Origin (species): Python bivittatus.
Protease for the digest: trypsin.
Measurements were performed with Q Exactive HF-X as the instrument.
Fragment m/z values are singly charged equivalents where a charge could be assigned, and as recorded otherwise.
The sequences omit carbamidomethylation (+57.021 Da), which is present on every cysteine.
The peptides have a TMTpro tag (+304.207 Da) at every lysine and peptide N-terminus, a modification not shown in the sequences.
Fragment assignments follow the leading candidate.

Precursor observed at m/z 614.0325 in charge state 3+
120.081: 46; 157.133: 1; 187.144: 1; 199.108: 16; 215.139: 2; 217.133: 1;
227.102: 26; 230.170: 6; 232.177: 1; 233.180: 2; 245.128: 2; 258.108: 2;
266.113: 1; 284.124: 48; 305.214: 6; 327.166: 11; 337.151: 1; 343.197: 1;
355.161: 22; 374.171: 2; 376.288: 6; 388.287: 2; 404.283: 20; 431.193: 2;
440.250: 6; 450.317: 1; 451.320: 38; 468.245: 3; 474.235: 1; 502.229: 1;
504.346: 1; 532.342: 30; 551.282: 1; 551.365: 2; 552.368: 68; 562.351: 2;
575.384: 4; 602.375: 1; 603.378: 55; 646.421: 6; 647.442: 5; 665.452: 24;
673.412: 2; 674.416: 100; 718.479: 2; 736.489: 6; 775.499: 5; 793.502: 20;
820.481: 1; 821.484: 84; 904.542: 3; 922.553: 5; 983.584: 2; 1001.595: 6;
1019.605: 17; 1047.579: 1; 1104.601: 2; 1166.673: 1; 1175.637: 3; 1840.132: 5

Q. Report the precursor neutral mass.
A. 1839.076 Da, found by subtracting 1.00728 from the m/z and multiplying the difference by 3.

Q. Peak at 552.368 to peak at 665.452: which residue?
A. The two peaks differ by 113.084; this matches leucine or isoleucine (L/I), residue mass 113.084.

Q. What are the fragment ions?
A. 674.416 [b(4)]; 821.484 [b(5)]; 552.368 [y(2)]; 603.378 [b(3)]; 284.124 [int(PEG)]; 120.081 [F immonium]; 451.320 [y(1)]; 532.342 [b(2)]; 227.102 [int(PE)]; 665.452 [y(3)]; 355.161 [int(PEGA)]; 404.283 [b(1)]; 1019.605 [y(7)]; 199.108 [int(PE-CO)]; 305.214 [intact tag]; 646.421 [a(4)]; 736.489 [y(4)]; 1001.595 [y(7)-H2O]; 376.288 [a(1)]; 922.553 [y(6)]; 775.499 [y(5)-H2O]; 647.442 [y(3)-H2O]; 575.384 [a(3)]; 468.245 [int(PEGAL)]; 904.542 [y(6)-H2O]; 1175.637 [b(9)]; 1104.601 [b(8)]; 258.108 [int(EGA)]; 245.128 [int(FP)]; 374.171 [int(FPE)]; 431.193 [int(FPEG)]; 718.479 [y(4)-H2O]; 215.139 [int(LT)]; 343.197 [int(GALT)]; 266.113 [int(PEG-H2O)]; 1047.579 [b(7)]; 187.144 [int(LT-CO)]; 1166.673 [y(8)]; 504.346 [a(2)]; 217.133 [int(FP-CO)]

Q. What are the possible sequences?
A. VQAAFPEGALTK
Assignment confidence: 0.99
Alternative assignments: none in contention

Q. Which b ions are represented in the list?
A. b1, b2, b3, b4, b5, b7, b8 and b9.

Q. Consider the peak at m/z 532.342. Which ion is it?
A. m/z: 532.342 | Ion: b(2) | Description: the first 2 residues (VQ), charge 1+

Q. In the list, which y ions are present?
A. y1, y2, y3, y4, y6, y7 and y8.

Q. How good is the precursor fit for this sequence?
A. The m/z should be 614.0323 in theory, so the error is +0.3 ppm.